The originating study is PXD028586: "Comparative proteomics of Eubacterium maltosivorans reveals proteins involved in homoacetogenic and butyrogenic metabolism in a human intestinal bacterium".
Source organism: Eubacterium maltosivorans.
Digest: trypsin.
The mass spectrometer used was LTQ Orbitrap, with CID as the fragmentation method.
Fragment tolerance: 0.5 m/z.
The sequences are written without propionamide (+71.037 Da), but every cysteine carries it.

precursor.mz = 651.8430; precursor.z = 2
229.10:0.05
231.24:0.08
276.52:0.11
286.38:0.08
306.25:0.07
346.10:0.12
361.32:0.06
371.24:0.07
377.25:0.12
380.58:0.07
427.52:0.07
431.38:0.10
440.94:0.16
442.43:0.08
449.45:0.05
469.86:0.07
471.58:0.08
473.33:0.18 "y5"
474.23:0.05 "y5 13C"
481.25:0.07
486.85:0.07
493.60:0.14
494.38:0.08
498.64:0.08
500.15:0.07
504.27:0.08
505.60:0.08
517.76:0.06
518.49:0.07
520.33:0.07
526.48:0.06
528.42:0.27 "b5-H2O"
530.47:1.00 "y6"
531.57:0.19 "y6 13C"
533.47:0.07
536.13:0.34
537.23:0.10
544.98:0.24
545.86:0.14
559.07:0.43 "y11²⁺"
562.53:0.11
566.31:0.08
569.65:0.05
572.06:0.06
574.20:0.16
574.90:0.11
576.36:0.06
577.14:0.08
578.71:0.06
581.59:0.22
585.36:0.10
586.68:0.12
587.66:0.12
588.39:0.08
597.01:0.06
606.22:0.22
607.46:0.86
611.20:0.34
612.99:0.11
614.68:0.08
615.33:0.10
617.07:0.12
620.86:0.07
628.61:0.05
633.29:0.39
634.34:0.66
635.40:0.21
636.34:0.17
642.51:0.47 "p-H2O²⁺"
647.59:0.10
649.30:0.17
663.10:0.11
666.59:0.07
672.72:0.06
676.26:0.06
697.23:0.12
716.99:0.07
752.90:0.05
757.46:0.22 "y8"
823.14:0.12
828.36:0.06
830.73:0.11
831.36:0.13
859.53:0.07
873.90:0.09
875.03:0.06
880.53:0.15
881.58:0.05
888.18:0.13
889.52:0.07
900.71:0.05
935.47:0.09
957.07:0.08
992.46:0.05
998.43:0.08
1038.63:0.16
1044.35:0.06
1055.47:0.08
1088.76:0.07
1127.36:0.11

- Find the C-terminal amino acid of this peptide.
  It is arginine (R).

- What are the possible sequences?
  SVEVMVKGPGSGR, probability 98%

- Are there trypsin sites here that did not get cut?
  The peptide has 1, after K7.